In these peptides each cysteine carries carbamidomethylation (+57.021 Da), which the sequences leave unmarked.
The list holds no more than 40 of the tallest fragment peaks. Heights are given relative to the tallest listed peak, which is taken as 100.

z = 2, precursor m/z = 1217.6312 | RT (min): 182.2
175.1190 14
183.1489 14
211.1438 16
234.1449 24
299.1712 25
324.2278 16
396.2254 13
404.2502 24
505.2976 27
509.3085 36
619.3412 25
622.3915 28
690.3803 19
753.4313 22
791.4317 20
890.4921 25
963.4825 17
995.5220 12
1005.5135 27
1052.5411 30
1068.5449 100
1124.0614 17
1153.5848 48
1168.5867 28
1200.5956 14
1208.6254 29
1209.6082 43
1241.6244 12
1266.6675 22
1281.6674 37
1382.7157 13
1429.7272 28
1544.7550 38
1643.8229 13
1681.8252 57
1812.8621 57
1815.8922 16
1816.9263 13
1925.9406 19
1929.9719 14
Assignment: LGQPIIMHDYITGGFTANTGLSK [99%]
Modifications: none
Elemental formula: C109H172N28O33S
Monoisotopic mass: 2433.2362 Da
Explained intensity: 91%
Bond coverage: 17 of 22
Precursor neutral mass: 2433.248 Da
Stretches of unproven order: L1-Q3, G14-F15, G20-L21, S22-K23
Fragment assignments: 183.1489 -> internal PI-CO, 211.1438 -> internal PI, 234.1449 -> y2, 299.1712 -> b3, 324.2278 -> internal PII, 396.2254 -> b4, 404.2502 -> y4, 505.2976 -> y5, 509.3085 -> b5, 619.3412 -> y6, 622.3915 -> b6, 690.3803 -> y7, 753.4313 -> b7, 791.4317 -> y8, 890.4921 -> b8, 963.4825 -> y18++, 995.5220 -> y10, 1005.5135 -> b9, 1052.5411 -> y11, 1068.5449 -> y20++, 1124.0614 -> y21-NH3++, 1153.5848 -> y12, 1168.5867 -> b10, 1208.6254 -> parent-H2O++, 1266.6675 -> y13, 1281.6674 -> b11, 1382.7157 -> b12, 1429.7272 -> y14, 1544.7550 -> y15, 1643.8229 -> b15, 1681.8252 -> y16, 1812.8621 -> y17, 1815.8922 -> b17, 1925.9406 -> y18, 1929.9719 -> b18

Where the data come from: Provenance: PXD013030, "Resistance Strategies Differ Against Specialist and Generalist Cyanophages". Proteolysis was carried out with trypsin. Fragmentation by HCD; spectra measured on Q Exactive.